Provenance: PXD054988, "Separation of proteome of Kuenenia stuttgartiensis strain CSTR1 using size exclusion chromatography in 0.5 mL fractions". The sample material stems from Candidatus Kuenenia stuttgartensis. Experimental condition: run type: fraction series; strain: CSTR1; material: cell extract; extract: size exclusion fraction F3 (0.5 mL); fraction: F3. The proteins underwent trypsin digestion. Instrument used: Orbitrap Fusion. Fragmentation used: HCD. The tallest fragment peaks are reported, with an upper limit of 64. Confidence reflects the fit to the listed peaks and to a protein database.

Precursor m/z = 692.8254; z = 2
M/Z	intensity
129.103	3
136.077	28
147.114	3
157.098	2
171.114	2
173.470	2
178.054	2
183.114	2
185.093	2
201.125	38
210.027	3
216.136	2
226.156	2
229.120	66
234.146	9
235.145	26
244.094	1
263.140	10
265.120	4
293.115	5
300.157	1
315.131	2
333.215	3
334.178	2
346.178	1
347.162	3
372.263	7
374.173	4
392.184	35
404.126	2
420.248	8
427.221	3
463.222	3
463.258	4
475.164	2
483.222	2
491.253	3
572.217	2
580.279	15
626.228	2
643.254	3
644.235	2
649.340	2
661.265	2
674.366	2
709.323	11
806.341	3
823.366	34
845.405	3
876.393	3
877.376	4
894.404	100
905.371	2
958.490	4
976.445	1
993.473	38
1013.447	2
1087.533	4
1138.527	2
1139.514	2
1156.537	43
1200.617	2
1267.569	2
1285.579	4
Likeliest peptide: VEYVANEC(+57.02)SVSK (confidence 0.99)
PTMs: carbamidomethylation on C8; Molecular formula: C58H93N15O22S; Theoretical neutral mass: 1383.6340 Da; Precursor error: +1.6 ppm; Share of listed intensity explained: 89%; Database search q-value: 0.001; Taxon: Kuenenia stuttgartiensis
Interpreted peaks:
y1-H2O 129.103
imm. Y 136.077
y1 147.114
int VA 171.114
a2 201.125
y2-H2O 216.136
b2 229.120
y2 234.146
int YV-CO 235.145
int NE 244.094
int YV 263.140
int EY-CO 265.120
int EY 293.115
int ANE 315.131
y3 333.215
int YVA 334.178
b3-H2O 374.173
b3 392.184
int NEC(+57.02) 404.126
y4 420.248
int EYVA 463.222
a4 463.258
int ANEC(+57.02) 475.164
b4 491.253
y5 580.279
y6 709.323
y7-NH3 806.341
y7 823.366
y8-H2O 876.393
y8-NH3 877.376
y8 894.404
y9-NH3 976.445
y9 993.473
y10-H2O 1138.527
y10-NH3 1139.514
y10 1156.537
y11-H2O 1267.569
y11 1285.579